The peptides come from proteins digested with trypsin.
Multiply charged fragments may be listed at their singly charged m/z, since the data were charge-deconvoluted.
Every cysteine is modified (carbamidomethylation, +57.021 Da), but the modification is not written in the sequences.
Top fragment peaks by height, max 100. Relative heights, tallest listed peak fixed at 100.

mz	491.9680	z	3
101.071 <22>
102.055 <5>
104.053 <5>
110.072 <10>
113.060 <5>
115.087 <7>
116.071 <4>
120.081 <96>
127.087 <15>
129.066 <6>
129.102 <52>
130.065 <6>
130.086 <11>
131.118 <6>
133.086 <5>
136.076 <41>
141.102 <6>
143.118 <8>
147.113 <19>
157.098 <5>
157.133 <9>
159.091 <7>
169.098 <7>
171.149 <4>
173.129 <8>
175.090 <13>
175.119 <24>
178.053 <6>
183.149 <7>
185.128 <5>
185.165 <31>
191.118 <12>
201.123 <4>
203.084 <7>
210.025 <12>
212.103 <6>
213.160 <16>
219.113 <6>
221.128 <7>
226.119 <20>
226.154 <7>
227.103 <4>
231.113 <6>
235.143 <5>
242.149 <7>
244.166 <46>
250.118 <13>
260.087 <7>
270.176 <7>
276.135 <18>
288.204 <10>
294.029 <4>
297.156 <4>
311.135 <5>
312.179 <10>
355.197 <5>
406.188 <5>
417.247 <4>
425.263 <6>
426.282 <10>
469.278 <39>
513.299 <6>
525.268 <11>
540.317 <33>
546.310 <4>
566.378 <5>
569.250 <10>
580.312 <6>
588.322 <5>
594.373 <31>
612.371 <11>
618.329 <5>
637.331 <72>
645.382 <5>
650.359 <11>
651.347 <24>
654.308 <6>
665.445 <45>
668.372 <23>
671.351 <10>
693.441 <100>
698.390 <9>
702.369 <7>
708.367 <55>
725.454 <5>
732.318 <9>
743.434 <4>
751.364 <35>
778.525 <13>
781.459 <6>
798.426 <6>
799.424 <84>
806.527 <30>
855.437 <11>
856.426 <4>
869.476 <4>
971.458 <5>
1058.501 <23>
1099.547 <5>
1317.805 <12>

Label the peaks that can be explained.
imm Q at 101.071, a2 at 129.102, y1-NH3 at 130.086, y1 at 147.113, b2 at 157.098, y2-H2O at 226.154, y4++ at 235.143, y2 at 244.166, internal QAP at 297.156, y3-NH3 at 355.197, b4 at 426.282, y4 at 469.278, y5 at 540.317, a6 at 566.378, b6 at 594.373, y6-NH3 at 651.347, a7 at 665.445, y6 at 668.372, b7 at 693.441, y7 at 781.459, b8 at 806.527, y12 at 1317.805

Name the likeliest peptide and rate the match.
GVLRPAVLQAPQPK (99%)